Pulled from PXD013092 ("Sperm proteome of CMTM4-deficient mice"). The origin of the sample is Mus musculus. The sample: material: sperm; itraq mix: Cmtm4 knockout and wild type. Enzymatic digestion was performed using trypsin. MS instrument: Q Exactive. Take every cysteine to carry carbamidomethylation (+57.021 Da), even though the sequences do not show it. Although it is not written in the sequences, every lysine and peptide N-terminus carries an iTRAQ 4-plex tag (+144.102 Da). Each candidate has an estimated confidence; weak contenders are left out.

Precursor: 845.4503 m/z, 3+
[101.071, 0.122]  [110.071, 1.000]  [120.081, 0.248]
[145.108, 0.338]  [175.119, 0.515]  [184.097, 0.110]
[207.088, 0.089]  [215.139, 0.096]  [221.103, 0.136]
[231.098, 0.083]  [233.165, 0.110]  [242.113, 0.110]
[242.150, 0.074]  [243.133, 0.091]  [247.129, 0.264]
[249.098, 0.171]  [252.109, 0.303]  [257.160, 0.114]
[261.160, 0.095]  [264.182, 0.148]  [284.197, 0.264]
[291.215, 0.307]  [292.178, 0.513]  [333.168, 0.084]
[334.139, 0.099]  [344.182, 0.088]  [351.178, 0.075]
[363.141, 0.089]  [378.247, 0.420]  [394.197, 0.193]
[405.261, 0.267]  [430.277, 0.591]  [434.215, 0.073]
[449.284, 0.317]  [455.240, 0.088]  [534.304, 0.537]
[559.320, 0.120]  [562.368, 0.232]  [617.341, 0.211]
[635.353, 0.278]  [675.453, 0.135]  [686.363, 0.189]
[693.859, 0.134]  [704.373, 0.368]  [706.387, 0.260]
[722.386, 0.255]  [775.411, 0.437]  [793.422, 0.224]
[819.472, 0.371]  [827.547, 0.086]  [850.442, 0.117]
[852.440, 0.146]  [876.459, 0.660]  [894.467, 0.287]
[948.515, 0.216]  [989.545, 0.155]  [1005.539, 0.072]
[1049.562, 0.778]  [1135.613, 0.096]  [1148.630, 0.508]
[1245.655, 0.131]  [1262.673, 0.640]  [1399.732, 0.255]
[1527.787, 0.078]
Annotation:
101.071	imm Q
110.071	imm H
120.081	imm F
145.108	cleaved tag
175.119	y1
215.139	TL internal
231.098	ET internal
233.165	LF-CO internal
242.150	LQ internal
243.133	IE internal
252.109	HN internal
257.160	y2-NH3
261.160	LF internal
264.182	a1
292.178	b1
334.139	FEG internal
344.182	IET internal
351.178	HNV internal
405.261	b2
430.277	y4
534.304	b3
559.320	y5
617.341	b4-H2O
635.353	b4
693.859	b11²⁺
704.373	b5-H2O
706.387	y6
722.386	b5
775.411	b6-H2O
793.422	b6
819.472	y7
876.459	b7-H2O
894.467	b7
948.515	y8
989.545	b8-H2O
1049.562	y9
1135.613	b9
1148.630	y10
1245.655	y11-NH3
1262.673	y11
1399.732	y12
1527.787	y13
First choice: FIETSATLQHNVTELFEGVVR
Reliability: firm
Mods: only the fixed ones | Calculated monoisotopic mass: 2533.3298 Da | Share of listed intensity explained: 76% | Cleavages seen: 18 of 20 | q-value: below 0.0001 | Source protein: GTP-binding protein REM 1 (Rem1, O35929) | Location: 220-240 | Protein's organism: Mus musculus | Precursor neutral mass: 2533.329 Da | Stretches of unproven order: G18-V20